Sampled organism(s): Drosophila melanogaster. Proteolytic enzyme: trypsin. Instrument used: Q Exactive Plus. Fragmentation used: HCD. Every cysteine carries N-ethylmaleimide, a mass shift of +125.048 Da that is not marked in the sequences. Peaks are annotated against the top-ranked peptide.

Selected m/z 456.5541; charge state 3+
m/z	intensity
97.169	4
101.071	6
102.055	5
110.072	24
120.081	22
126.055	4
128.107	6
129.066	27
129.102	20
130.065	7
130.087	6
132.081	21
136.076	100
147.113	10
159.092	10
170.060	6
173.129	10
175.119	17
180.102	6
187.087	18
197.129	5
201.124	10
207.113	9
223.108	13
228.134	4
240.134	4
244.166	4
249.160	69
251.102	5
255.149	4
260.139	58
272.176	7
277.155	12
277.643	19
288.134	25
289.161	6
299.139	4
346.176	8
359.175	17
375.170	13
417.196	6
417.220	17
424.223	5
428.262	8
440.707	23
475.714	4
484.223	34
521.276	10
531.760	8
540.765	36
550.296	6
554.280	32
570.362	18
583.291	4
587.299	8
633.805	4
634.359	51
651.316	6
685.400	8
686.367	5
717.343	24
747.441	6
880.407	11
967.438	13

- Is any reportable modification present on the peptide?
  No, nothing to report.

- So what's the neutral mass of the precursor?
  1366.640 Da. Working: subtract the proton mass 1.00728 from the m/z, then multiply by 3.

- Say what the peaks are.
  * 175.119 = y1
* 289.161 = y2
* 417.220 = y3
* 554.280 = y4
* 277.643 = y4 2+
* 717.343 = y5
* 359.175 = y5 2+
* 880.407 = y6
* 440.707 = y6 2+
* 967.438 = y7
* 484.223 = y7 2+
* 540.765 = y8 2+
* 633.805 = y9 2+
* 288.134 = b2
* 651.316 = b5
* 475.714 = y7-NH3 2+
* 531.760 = y8-H2O 2+
* 260.139 = a2
* 173.129 = internal LS-CO
* 201.124 = internal LS
* 223.108 = internal SY-CO
* 251.102 = internal SY
* 101.071 = immonium Q
* 110.072 = immonium H
* 136.076 = immonium Y
* 159.092 = immonium W

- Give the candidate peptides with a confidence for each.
  TWLSYYHQNR
Match probability: 99%
Other contenders: none found